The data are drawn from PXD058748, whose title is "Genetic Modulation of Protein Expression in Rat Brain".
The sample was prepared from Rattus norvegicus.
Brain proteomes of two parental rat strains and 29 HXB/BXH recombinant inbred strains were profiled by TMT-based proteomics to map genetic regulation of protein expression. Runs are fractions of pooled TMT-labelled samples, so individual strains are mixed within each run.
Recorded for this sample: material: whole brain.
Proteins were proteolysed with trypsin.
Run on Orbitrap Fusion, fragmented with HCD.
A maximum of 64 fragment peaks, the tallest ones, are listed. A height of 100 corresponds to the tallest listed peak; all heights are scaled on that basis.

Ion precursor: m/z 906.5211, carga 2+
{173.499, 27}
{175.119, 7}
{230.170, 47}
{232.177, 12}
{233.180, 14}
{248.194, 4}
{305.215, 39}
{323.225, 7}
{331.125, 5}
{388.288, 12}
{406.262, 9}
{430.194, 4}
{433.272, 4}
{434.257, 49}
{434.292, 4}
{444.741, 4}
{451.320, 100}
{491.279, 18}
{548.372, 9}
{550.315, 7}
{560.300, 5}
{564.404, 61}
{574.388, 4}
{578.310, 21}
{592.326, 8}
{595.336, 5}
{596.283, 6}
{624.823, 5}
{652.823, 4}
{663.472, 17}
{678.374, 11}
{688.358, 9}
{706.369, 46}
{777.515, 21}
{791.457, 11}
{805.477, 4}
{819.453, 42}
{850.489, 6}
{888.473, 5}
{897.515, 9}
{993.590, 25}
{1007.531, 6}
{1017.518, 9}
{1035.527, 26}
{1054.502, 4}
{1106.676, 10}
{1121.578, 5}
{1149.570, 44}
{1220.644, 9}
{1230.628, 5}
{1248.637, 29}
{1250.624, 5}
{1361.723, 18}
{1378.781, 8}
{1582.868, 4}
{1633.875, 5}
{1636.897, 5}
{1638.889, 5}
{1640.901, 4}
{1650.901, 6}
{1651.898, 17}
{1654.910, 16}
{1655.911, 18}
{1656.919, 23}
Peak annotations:
451.320: y_1
564.404: y_2
434.257: b_1
706.369: b_4
1149.570: b_8
819.453: b_5
305.215: cleaved tag
1248.637: b_9
1035.527: b_7
993.590: y_6
578.310: b_3
777.515: y_4
1361.723: b_10
491.279: b_2
663.472: y_3
678.374: a_4
791.457: a_5
1106.676: y_7
1017.518: b_7-H2O
897.515: prec-H2O++
406.262: a_1
1220.644: a_9
688.358: b_4-H2O
1378.781: y_10
550.315: a_3
1007.531: a_7
888.473: b_6-H2O
1121.578: a_8
1230.628: b_9-H2O
331.125: internal SEN
560.300: b_3-H2O
430.194: internal SENV
434.292: y_1-NH3
Ranking:
* (tmtpro)-EGSQLSENVLK(tmtpro) (firm, 99%)
Mods: a TMTpro tag on the N-terminus and a TMTpro tag on K11
Calculated mass: 1811.0286 Da
Mass error: -0.5 ppm
Explained intensity: 69%
Bond coverage: 9 of 10
Precursor neutral mass: 1811.028 Da
Order taken from the database: S6-E7